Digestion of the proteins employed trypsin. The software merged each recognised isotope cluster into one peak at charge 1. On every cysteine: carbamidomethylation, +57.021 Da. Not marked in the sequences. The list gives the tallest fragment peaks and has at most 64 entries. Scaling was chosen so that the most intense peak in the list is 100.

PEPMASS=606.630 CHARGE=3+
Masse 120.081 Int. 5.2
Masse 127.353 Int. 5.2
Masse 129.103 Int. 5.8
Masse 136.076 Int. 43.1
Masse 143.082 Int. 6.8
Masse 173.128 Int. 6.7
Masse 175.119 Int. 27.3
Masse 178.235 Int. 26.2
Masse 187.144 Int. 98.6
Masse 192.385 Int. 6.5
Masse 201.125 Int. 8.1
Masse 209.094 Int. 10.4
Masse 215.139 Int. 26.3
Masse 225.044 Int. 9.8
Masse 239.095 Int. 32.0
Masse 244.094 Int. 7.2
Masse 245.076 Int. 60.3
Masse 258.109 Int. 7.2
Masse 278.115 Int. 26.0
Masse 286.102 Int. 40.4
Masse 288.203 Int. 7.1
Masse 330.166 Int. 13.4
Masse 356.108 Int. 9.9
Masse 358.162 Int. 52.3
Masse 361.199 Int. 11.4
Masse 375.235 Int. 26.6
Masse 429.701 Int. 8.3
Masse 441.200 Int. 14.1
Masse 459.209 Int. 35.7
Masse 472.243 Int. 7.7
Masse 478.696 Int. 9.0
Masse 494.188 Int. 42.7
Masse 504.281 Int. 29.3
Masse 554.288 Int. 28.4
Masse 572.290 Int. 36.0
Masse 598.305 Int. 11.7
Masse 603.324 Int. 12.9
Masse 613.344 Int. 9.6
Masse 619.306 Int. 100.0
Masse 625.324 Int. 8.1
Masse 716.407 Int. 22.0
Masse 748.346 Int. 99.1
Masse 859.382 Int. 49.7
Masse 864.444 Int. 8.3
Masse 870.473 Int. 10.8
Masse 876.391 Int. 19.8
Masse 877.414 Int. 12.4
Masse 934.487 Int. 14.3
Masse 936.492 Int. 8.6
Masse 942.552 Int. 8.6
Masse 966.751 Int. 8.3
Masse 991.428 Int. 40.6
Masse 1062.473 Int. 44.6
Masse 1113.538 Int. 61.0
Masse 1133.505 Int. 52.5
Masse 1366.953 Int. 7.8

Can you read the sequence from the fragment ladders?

Given a precursor m/z of 606.630 and a charge of 3+, the neutral mass equals 1816.868 Da.

In the y series, reading runs from the C-terminus and begins at water plus a proton (19.018):
y1 175.119: +156.101 = R
y2 288.203: +113.084 = L/I
y3 375.235: +87.032 = S
y4 504.281: +129.046 = E
y5 619.306: +115.025 = D
y6 748.346: +129.040 = E
y8 991.428: +243.082 = a gap that could be D + Q, or E + N, or G + W
y9 1062.473: +71.045 = A
y10 1133.505: +71.032 = A
Delta (MH+ - last y): 684.37 = a gap of unknown composition

Reading the b ions from the N-terminus, with a proton (1.007) as the start:
b2 215.139: +214.132 = a gap that could be L/I + T
b3 330.166: +115.027 = D
b4 459.209: +129.043 = E
b5 572.290: +113.081 = L/I

Joining the ladders at b 572.290 and y 1133.505: 113.09 = L/I

Combined: [214.132]DELLAA[243.082]EDESLR. These steps give only the mass of each gap. I and L are not distinguished.

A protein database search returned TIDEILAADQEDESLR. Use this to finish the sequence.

The gap of 214.132 is TI, calculated 214.132.
The gap of 243.082 is DQ, calculated 243.086.
Its calculated mass is 1816.869 Da, and the precursor gives 1816.868.

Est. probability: 99%
Fragment ions:
619.306  y5
748.346  y6
187.144  a2
245.076  internal-DE
1133.505  y10
358.162  internal-IDE
859.382  y7-NH3
1062.473  y9
991.428  y8
572.290  b5
459.209  b4
504.281  y4
554.288  b5-H2O
175.119  y1
375.235  y3
215.139  b2
441.200  b4-H2O
330.166  b3
429.701  y7-H2O^2
201.125  internal-SL
244.094  internal-DQ
258.109  internal-QE
288.203  y2
143.082  internal-AA
173.128  internal-SL-CO